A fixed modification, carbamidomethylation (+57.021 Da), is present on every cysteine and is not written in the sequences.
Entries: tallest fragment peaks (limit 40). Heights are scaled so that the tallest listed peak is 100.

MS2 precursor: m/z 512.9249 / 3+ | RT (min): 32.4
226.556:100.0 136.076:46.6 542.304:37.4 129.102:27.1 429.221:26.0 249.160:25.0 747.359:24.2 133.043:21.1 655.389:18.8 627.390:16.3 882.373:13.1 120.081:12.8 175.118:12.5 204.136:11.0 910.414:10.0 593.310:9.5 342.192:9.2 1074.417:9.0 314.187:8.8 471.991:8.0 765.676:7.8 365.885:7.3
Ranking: {"RGQSLLCENFQGK": "high, 99%"}
Modified residues: only the fixed ones
Elemental formula: C64H105N21O21S
Monoisotopic mass: 1535.7515 Da
Share of listed intensity explained: 40%
Bond coverage: 6 of 12
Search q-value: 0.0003
Observed mass: 1535.753 Da
Ion assignments: 120.081: imm. F, 129.102: y1-H2O, 133.043: imm. C(cam), 204.136: y2, 342.192: b3, 429.221: b4, 542.304: b5, 593.310: y5, 655.389: b6, 882.373: y7

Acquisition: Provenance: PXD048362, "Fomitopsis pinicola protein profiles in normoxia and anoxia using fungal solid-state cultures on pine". Origin (species): Fomitopsis pinicola. Digestion was done with trypsin. For these measurements the instrument was Orbitrap Exploris 480.